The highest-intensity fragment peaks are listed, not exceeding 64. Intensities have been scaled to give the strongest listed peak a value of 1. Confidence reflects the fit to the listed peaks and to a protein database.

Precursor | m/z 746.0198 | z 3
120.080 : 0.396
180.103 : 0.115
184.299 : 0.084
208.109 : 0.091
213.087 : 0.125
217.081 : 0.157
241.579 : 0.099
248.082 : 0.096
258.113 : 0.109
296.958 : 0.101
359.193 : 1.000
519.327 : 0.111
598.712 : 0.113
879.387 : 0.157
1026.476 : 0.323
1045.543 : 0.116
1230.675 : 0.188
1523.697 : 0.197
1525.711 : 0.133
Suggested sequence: TDLVFHPSELAFDEEFPDK
Confidence: highly likely
Other candidates: -
Molecular formula: C103H146N22O34
Mass error: +0.2 ppm
Matched intensity: 67%
Bonds covered: 5 of 18
Organism: Trichoplusia ni
Order taken from the database: T1-D2, L3-H6, P7-E9, L10-F12, D13-F16, P17-K19
Ions assigned:
120.080: F immonium
180.103: y3++
213.087: PD internal
217.081: b2
359.193: y3
879.387: y7
1026.476: b9
1523.697: y13

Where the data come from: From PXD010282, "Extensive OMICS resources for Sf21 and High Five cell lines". Species listed for the study: Spodoptera frugiperda and Trichoplusia ni. Recorded for this sample: strain: High Five; material: cells; extract: tryptic peptides, high pH reversed-phase prefractionated; method: MaxQuant Andromeda peak list, HCD FTMS. The peptides come from proteins digested with trypsin. These are deconvoluted peaks, so an ion of higher charge, the precursor included, can appear at its 1+ m/z.